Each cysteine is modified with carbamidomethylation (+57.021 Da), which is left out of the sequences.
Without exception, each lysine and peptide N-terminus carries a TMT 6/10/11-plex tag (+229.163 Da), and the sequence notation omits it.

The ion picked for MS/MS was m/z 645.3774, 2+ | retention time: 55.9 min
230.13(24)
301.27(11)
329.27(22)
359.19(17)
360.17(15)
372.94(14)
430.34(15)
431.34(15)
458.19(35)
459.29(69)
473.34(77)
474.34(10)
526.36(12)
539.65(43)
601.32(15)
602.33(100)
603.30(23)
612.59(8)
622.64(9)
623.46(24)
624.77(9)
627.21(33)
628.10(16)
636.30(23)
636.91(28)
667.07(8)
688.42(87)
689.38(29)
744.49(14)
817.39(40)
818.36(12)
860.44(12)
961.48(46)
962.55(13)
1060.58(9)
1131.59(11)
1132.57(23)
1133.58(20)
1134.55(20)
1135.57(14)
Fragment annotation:
| m/z | ion |
|---|---|
| 473.34 | y2 |
| 601.32 | y3 |
| 688.42 | y4 |
| 860.44 | y6 |
| 961.48 | y7 |
| 329.27 | b1 |
| 430.34 | b2 |
| 602.33 | b4 |
| 689.38 | b5 |
| 817.39 | b6 |
| 359.19 | y1-NH3 |
| 301.27 | a1 |
| 459.29 | a3 |
| 636.30 | prec-H2O(2+) |
| 474.34 | y2 13C |
| 603.30 | b4 13C |
| 818.36 | b6 13C |
| 962.55 | y7 13C |
Peptide call: VTGDSQPK
Confidence: 99%
Modifications: only the fixed ones
Molecular formula: C50[13C]8H98N12[15N]2O18
Monoisotopic mass: 1288.7393 Da
Precursor error: +0.8 ppm
Bonds covered: 5 of 7
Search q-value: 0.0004
Residues whose order the peaks leave open: G3-D4, P7-K8

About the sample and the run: Sample species: Homo sapiens. Experimental condition: strain: OCI-AML3; material: cells. Enzyme: trypsin. Method used for fragmentation: CID. Fragment masses are of low resolution, good to about 0.5 m/z.